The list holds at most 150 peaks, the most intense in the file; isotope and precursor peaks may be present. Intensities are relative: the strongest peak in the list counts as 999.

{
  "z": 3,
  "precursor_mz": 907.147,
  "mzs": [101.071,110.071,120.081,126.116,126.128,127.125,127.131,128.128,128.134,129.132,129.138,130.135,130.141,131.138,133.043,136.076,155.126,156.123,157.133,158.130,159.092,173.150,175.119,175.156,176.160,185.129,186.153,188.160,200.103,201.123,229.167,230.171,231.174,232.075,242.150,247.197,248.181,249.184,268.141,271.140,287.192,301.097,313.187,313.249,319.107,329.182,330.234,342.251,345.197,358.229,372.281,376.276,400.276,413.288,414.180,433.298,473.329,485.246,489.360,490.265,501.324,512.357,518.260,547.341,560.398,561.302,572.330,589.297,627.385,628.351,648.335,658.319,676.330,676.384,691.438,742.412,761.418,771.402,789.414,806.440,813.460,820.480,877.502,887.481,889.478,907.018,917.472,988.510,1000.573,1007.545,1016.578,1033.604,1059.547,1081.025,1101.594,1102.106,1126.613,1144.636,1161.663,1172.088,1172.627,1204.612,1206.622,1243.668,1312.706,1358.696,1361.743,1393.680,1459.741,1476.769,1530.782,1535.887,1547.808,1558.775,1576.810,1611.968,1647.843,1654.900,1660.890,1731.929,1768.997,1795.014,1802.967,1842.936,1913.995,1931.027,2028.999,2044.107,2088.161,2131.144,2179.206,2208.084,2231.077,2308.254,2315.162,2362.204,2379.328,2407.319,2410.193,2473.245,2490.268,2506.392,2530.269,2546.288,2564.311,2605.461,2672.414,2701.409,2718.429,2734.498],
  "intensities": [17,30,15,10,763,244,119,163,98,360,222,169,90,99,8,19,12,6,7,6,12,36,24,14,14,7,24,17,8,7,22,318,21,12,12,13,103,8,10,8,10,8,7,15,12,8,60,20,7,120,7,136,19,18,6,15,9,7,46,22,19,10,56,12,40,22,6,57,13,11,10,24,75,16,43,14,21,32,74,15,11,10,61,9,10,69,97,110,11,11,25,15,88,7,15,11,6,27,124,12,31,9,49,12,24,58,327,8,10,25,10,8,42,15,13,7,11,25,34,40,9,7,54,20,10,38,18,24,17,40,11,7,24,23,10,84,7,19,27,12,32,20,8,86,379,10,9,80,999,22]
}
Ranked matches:
1. [+229.1629]-QC[+57.0215]ASLQAAIADAEQRGEMALK[+229.1629] | near certain, 99%
Modified residues: a TMT 6/10/11-plex tag on the N-terminus, carbamidomethylation on C2 and a TMT 6/10/11-plex tag on K21 | Chemical formula: C108[13C]8H197N31[15N]2O37S2 | Backbone bonds with an ion: 19 of 20 | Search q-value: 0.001 | From protein: Keratin, type II cytoskeletal 6C (KRT6C, P48668) | Position in protein: 401-421 | Order not fixed by the main ion series: A12-E13
Assigned peaks:
Q immonium 101.071
tag reporter 126.116
tag reporter 126.128
tag reporter 127.125
tag reporter 127.131
tag reporter 128.128
tag reporter 128.134
tag reporter 129.132
tag reporter 129.138
tag reporter 130.135
tag reporter 130.141
tag reporter 131.138
C(cam) immonium 133.043
int AI-CO 157.133
int AI 185.129
int QA 200.103
int SL 201.123
intact tag 230.171
intact tag iso1 231.174
int C[+57.0215]A 232.075
int LQ 242.150
int QAA 271.140
int C[+57.0215]AS-H2O 301.097
int LQA 313.187
int C[+57.0215]AS 319.107
int SLQ 329.182
a1 330.234
b1 358.229
y1 376.276
int AEQR 485.246
y2 489.360
a2 490.265
b2 518.260
y3 560.398
a3 561.302
y8-H2O(2+) 572.330
b3 589.297
a4 648.335
b4-H2O 658.319
b4 676.330
y4 691.438
a5 761.418
b5-H2O 771.402
b5 789.414
y5 820.480
y6 877.502
a6 889.478
b6 917.472
b7 988.510
y7-NH3 1016.578
y7 1033.604
b8 1059.547
y19(2+) 1101.594
y8-NH3 1144.636
y8 1161.663
b9 1172.627
b10 1243.668
b11 1358.696
y10 1361.743
y11-NH3 1459.741
y11 1476.769
y12-NH3 1530.782
y12 1547.808
b13 1558.775
y13 1660.890
y14 1731.929
y15 1802.967
b15 1842.936
y16-NH3 1913.995
y16 1931.027
b17 2028.999
y17 2044.107
y18 2131.144
b19 2231.077
y20 2362.204

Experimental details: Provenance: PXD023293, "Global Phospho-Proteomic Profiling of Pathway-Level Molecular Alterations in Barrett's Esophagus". This sample is of Homo sapiens origin. The sample: material: esophageal biopsy; multiplexed: Barrett's esophagus, paired adjacent normal and non-Barrett's control biopsies. Proteins were proteolysed with trypsin. Spectrometer: Q Exactive HF-X. Where isotope peaks gave a fragment's charge, it was converted to its singly charged m/z.